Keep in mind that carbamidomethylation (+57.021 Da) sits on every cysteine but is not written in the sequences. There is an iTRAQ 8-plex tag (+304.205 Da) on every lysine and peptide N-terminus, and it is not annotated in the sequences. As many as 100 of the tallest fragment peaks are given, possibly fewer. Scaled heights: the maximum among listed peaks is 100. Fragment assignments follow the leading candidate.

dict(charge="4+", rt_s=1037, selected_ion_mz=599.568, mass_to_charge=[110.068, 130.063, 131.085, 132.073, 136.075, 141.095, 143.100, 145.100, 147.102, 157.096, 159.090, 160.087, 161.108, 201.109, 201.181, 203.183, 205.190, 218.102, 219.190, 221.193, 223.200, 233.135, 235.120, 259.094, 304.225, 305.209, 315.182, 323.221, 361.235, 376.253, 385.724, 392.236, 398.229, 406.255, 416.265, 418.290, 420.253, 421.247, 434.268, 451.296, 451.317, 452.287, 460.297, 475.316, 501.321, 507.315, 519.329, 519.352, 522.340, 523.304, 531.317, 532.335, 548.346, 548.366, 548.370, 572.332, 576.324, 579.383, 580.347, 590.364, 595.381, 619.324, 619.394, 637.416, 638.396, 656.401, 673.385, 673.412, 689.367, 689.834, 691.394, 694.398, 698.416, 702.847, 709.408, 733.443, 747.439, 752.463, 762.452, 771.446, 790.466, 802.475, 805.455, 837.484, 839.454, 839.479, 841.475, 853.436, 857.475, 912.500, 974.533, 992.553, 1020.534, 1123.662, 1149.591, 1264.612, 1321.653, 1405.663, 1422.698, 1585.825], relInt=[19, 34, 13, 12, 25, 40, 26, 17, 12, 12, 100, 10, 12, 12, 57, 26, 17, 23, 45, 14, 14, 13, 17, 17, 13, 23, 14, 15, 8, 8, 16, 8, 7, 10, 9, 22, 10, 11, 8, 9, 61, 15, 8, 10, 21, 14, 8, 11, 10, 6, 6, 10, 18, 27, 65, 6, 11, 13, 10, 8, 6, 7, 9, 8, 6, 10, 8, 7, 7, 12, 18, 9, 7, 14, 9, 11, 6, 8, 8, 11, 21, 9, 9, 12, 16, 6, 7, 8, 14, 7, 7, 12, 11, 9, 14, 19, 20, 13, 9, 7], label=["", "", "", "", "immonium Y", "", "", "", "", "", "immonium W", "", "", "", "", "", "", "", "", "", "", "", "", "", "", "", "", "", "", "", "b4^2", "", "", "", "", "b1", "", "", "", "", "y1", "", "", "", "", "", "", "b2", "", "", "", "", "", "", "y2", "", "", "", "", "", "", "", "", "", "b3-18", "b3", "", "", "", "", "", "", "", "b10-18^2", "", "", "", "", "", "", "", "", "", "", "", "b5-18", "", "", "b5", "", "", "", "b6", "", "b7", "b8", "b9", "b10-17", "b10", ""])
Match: LTHNSYEDGTPAWAPK
Probability correct: 99%
Modified residues: only the fixed ones | Explained intensity: 29% | Cleavages seen: 12 of 15 | Order taken from the database: P11-A14

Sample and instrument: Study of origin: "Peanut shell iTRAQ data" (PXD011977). Derived from Arachis hypogaea. The sample: run type: fraction series; material: shell; extract: high-pH reversed-phase peptide fraction; itraq channels: mixed treatment conditions. The peptides come from proteins digested with trypsin. Instrument | TripleTOF 5600.